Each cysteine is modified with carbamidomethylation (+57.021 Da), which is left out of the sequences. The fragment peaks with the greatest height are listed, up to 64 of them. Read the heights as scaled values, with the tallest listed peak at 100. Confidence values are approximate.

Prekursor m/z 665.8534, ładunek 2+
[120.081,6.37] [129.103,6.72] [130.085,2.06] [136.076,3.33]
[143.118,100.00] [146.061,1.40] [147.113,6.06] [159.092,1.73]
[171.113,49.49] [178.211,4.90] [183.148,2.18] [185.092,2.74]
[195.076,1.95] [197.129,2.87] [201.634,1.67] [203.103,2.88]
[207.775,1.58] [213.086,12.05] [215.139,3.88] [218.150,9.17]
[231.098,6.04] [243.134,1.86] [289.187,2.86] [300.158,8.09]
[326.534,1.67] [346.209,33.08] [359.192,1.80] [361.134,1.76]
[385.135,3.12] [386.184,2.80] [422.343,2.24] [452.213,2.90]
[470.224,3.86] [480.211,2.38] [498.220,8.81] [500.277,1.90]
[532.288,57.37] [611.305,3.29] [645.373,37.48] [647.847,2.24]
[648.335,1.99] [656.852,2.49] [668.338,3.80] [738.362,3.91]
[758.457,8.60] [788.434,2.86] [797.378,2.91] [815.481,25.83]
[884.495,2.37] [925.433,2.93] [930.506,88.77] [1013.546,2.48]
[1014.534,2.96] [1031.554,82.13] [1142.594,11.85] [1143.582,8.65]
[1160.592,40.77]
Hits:
#1 GIETDGLLWGAAK (confidence 99%)
Formula: C60H95N15O19 | Precursor error: -0.5 ppm | Matched intensity: 88% | Backbone bonds with an ion: 11 of 12 | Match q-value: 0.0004 | From protein: Probable elongation factor 1-delta isoform X1 (LOC113496314, A0A7E5VSF0) | Residues: 210-222 | Observed mass: 1329.692 Da | Order taken from the database: G1-I2
Marked peaks:
129.103 y1-H2O
130.085 y1-NH3
143.118 a2
147.113 y1
159.092 W immonium
171.113 b2
203.103 internal ET-CO
213.086 internal ET-H2O
215.139 internal IE-CO
218.150 y2
231.098 internal ET
243.134 internal IE
289.187 y3
300.158 b3
346.209 y4
386.184 internal WGAA
498.220 b5-H2O
532.288 y5
645.373 y6
656.852 precursor-H2O(2+)
758.457 y7
815.481 y8
930.506 y9
1013.546 y10-H2O
1014.534 y10-NH3
1031.554 y10
1142.594 y11-H2O
1160.592 y11

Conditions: The study covers Spodoptera frugiperda and Trichoplusia ni. Conditions of this sample: strain: High Five; material: cells; extract: tryptic peptides, high pH reversed-phase prefractionated; method: MaxQuant Andromeda peak list, HCD FTMS. The peptides result from digestion with trypsin. Multiply charged fragments may be listed at their singly charged m/z, since the data were charge-deconvoluted.